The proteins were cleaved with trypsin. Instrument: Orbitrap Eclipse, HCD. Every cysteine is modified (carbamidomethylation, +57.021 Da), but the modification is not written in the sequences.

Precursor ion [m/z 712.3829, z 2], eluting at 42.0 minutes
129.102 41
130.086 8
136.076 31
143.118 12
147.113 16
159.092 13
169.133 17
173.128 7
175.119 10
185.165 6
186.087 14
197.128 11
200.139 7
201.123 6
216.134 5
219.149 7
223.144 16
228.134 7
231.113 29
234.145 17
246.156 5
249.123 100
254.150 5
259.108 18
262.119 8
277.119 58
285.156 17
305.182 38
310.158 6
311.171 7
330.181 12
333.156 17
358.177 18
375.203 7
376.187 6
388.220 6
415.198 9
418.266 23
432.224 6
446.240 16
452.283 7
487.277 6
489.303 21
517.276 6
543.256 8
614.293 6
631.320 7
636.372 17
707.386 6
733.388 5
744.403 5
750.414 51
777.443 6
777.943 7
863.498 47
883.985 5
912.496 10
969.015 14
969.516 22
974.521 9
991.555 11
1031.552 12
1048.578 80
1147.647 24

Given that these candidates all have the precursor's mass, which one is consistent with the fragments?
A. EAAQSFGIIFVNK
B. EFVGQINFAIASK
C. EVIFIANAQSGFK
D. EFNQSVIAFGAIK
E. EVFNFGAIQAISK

Option B: EFVGQINFAIASK. Tally of matched b and y ions: 1 for A, 13 for B, 2 for C, 3 for D and 5 for E.

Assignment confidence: high, 99%
What each peak is: 249.123 -> a2; 1048.578 -> y10; 277.119 -> b2; 750.414 -> y7; 863.498 -> y8; 129.102 -> y1-H2O; 305.182 -> y3; 1147.647 -> y11; 418.266 -> y4; 489.303 -> y5; 259.108 -> b2-H2O; 358.177 -> b3-H2O; 234.145 -> y2; 636.372 -> y6; 285.156 -> internal-VGQ; 333.156 -> internal-NFA; 147.113 -> y1; 446.240 -> internal-INFA; 186.087 -> internal-GQ; 1031.552 -> y10-NH3; 991.555 -> y9; 974.521 -> y9-NH3; 415.198 -> b4-H2O; 262.119 -> internal-NF; 130.086 -> y1-NH3; 543.256 -> b5-H2O; 228.134 -> internal-IN; 375.203 -> internal-INF; 200.139 -> internal-IN-CO; 432.224 -> internal-FVGQ; 376.187 -> b3; 487.277 -> y9-H2O 2+; 733.388 -> y7-NH3; 216.134 -> y2-H2O